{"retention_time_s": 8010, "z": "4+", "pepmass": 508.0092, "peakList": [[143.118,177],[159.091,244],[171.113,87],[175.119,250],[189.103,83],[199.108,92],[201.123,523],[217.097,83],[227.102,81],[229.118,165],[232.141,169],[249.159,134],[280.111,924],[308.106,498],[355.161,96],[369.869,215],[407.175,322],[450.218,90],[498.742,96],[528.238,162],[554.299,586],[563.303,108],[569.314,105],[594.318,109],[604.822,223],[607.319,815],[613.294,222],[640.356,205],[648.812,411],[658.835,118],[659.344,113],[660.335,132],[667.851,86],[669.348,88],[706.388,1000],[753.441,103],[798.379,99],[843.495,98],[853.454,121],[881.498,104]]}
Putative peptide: IYGTAWETPEQLAEHKR
P(correct): 0.99
Alternatives: nothing close
Monoisotopic mass: 2028.0065 Da | Error: +0.6 ppm | Intensity explained: 27% | Precursor neutral mass: 2028.008 Da
Fragment annotation:
immonium W: 159.091
y(1): 175.119
a(2): 249.159
internal PEQ: 355.161
y(9) 3+: 369.869
y(9) 2+: 554.299
y(4): 569.314
y(10) 2+: 604.822
y(5): 640.356
y(11)-H2O 2+: 660.335
y(11) 2+: 669.348
y(6): 753.441
y(7): 881.498

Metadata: The sample: organism: Synechococcus; treatment: uninfected. Cleaved with trypsin. For these measurements the instrument was Q Exactive and fragmentation was done by HCD.